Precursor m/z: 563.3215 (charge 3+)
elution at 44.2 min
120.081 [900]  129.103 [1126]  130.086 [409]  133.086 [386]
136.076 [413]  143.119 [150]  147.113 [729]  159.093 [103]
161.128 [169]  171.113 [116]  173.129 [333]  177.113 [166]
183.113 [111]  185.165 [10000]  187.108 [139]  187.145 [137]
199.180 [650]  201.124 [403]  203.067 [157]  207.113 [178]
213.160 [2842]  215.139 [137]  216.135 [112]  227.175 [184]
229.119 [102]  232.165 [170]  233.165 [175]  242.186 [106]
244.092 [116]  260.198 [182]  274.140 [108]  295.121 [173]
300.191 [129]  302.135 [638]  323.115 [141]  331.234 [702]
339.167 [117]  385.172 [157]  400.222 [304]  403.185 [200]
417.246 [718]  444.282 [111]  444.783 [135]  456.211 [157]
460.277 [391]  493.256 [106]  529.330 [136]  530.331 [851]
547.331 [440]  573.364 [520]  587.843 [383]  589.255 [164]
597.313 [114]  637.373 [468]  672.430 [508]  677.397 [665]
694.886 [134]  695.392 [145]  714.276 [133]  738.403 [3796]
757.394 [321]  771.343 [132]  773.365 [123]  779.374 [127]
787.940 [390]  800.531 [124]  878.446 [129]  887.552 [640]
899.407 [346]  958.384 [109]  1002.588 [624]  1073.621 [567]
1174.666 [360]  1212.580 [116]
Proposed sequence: LVSDVTADSKVLEALK [very high]
Chemical formula: C74H130N18O26 | Theoretical neutral mass: 1686.9404 Da | Precursor mass error: +1.4 ppm | Bond coverage: 15 of 15 | Taxon: Homo sapiens | Observed mass: 1686.943 Da | Order not shown by the fragments: none
Fragment annotation:
129.103 → y1-18
130.086 → y1-17
147.113 → y1
173.129 → int(VT-28)
183.113 → int(VT-18)
185.165 → a2
187.108 → int(VS)
201.124 → int(VT)
203.067 → int(SD)
213.160 → b2
216.135 → int(SK)
242.186 → y2-18
260.198 → y2
300.191 → b3
302.135 → int(VSD)
331.234 → y3
403.185 → int(SDVT)
444.282 → y8^2
460.277 → y4
573.364 → y5
587.843 → y11^2
637.373 → y12^2
672.430 → y6
694.886 → y13^2
695.392 → y13^2 13C
738.403 → y14^2
787.940 → y15^2
800.531 → y7
887.552 → y8
1002.588 → y9
1073.621 → y10
1174.666 → y11

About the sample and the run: Sampled organism(s): Homo sapiens. Protein digestion was performed with trypsin. The peptide ions were fragmented by HCD.